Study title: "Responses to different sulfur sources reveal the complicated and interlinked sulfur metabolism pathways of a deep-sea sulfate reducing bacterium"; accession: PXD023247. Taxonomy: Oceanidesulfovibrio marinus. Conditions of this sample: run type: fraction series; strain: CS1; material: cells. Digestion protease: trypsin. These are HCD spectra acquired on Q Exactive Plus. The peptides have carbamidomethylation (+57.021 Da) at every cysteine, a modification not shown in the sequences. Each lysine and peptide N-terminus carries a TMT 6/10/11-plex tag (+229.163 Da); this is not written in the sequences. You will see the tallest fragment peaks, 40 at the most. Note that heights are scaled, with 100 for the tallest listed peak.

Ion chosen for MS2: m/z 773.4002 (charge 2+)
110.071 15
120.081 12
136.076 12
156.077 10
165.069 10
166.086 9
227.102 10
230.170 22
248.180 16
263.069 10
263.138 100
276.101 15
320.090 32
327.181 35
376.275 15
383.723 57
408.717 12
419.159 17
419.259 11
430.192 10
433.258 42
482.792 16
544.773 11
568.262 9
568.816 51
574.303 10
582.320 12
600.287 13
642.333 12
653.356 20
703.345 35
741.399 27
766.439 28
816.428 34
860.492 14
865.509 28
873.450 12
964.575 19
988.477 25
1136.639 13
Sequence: GASHALVVGDM[Oxidation]PF
Chance of being right: 0.99
Mods: oxidation on M11 | Chemical formula: C66[13C]4H109N16[15N]O20S | Theoretical neutral mass: 1544.7860 Da | Mass error: -0.1 ppm | Intensity explained: 61% | Bond coverage: 8 of 12 | Protein: 3-methyl-2-oxobutanoate hydroxymethyltransferase (panB, A0A6P1Z9Z6) | Neutral mass: 1544.786 Da | Cleavage: one end was not made by the enzyme | Stretches of unproven order: G1-H4, G9-D10
Peak identities: 263.138 y2 | 383.723 b6²⁺ | 568.816 b10²⁺ | 433.258 b7²⁺ | 320.090 int. GDM[Oxidation] | 865.509 b7 | 766.439 b6 | 741.399 p-CH4SO²⁺ | 230.170 tag ion | 653.356 b5 | 964.575 b8 | 419.159 int. VGDM[Oxidation] | 482.792 b8²⁺ | 110.071 H immonium | 582.320 b4 | 120.081 F immonium | 642.333 b11²⁺ | 263.069 int. DM[Oxidation] | 166.086 y1